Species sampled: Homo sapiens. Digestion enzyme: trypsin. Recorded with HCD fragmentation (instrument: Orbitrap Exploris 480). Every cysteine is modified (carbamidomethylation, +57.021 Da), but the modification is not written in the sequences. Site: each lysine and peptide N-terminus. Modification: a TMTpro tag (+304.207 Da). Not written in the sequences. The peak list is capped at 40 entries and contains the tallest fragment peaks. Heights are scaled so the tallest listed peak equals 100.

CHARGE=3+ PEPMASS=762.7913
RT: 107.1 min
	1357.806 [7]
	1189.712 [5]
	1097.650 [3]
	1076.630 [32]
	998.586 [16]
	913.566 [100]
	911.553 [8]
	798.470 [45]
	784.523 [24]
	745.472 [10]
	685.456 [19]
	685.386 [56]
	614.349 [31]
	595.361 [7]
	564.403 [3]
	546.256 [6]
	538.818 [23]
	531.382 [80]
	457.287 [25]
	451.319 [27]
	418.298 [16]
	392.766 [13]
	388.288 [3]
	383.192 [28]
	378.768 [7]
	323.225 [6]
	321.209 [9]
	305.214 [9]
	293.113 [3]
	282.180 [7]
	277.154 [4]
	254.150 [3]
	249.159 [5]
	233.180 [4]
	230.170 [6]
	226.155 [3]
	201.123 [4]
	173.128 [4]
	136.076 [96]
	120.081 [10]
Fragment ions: {"451.319": "y1 +K", "614.349": "y2 +M(diox)", "685.386": "y3 +A", "798.470": "y4 +I", "911.553": "y5 +I", "998.586": "y6 +S", "1097.650": "y7 +V", "418.298": "b1 +L", "531.382": "b2 +I", "685.456": "b4 +PG", "784.523": "b5 +V", "913.566": "b6 +E", "1076.630": "b7 +Y", "1189.712": "b8 +L", "1357.806": "b10-18", "173.128": "int SI-28", "201.123": "int SI", "249.159": "int YL-28", "254.150": "int PGV", "277.154": "int YL", "293.113": "int EY", "383.192": "int PGVE", "546.256": "int PGVEY", "136.076": "Imm-Y", "305.214": "tag ion"}
Proposed peptide: LIPGVEYLVSIIAM(diox)K
Confidence: 0.90
Not ruled out: none close
Molecular formula: C94[13C]14H182N18[15N]4O28S | Calculated mass: 2285.3566 Da | Explained intensity: 82% | Cleavages seen: 13 of 14 | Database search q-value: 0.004 | Taxon: Homo sapiens